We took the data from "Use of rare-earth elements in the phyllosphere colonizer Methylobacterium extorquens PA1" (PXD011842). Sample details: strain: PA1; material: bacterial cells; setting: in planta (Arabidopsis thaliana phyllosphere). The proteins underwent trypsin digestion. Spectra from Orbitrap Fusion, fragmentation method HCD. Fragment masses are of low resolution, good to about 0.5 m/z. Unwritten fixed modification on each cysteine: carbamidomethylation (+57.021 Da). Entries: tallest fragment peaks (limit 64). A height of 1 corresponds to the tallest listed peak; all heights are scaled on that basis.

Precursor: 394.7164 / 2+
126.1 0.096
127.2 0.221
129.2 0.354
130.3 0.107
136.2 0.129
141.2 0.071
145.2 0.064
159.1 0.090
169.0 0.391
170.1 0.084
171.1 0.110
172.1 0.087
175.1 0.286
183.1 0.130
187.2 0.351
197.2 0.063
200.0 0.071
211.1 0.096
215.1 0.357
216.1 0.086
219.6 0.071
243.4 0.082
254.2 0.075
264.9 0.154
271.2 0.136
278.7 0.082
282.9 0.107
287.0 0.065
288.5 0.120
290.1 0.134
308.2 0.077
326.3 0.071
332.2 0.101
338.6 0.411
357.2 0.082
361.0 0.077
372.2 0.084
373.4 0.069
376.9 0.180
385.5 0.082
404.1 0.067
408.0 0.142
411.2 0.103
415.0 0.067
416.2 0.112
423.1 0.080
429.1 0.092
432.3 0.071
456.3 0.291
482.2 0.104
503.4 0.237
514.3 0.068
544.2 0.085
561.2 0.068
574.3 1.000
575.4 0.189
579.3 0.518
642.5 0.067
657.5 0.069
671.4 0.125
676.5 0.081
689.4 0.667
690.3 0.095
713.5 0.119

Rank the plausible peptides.
VDASQIR
Chance of being right: 99%

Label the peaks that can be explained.
m/z 175.1: y1
m/z 187.2: a2
m/z 197.2: b2-H2O
m/z 215.1: b2
m/z 271.2: y2-NH3
m/z 416.2: y3
m/z 503.4: y4
m/z 574.3: y5
m/z 575.4: y5 13C
m/z 689.4: y6
m/z 690.3: y6 13C

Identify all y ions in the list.
y1, y3, y4, y5 and y6.

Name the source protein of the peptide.
Uncharacterized protein (BK022_00485, A0A1S1PAS7), residues 2 to 8 (not unique: other genes encoding it, 1).

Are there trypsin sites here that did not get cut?
Zero.